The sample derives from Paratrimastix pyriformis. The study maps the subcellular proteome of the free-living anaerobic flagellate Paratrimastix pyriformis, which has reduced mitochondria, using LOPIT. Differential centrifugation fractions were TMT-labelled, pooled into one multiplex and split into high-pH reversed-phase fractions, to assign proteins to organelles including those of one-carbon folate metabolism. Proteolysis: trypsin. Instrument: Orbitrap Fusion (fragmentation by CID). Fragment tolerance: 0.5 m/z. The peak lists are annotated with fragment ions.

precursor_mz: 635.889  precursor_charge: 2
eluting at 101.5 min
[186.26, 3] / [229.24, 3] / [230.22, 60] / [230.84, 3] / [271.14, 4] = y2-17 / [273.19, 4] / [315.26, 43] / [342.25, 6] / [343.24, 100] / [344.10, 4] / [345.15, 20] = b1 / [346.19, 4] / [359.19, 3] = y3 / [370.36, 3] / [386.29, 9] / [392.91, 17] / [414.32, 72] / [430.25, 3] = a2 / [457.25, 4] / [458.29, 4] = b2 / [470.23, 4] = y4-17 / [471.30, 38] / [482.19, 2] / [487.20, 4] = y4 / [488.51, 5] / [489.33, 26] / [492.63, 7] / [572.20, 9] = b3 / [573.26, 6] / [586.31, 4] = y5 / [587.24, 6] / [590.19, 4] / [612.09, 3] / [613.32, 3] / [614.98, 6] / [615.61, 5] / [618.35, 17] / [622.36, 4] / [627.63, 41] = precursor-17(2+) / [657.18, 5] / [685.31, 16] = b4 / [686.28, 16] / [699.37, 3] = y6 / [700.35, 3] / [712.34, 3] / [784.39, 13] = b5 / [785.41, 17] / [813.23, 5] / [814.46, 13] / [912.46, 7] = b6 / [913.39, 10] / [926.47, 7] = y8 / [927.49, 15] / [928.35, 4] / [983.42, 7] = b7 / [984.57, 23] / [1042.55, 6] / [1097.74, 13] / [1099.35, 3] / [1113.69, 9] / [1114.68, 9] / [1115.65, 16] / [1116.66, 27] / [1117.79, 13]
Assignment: (+229.16)-DLNLVQAIR, probability 90%
Modified residues: a TMT 6/10/11-plex tag on the N-terminus | Calculated monoisotopic mass: 1269.7608 Da | Matched intensity: 18% | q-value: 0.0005 | Protein: DNA-directed RNA polymerase subunit beta (PAPYR_7509, A0ABQ8UHD9) | Location: 427-435 | Taxon: Paratrimastix pyriformis | Measured neutral mass: 1269.763 Da | Order not shown by the fragments: I8-R9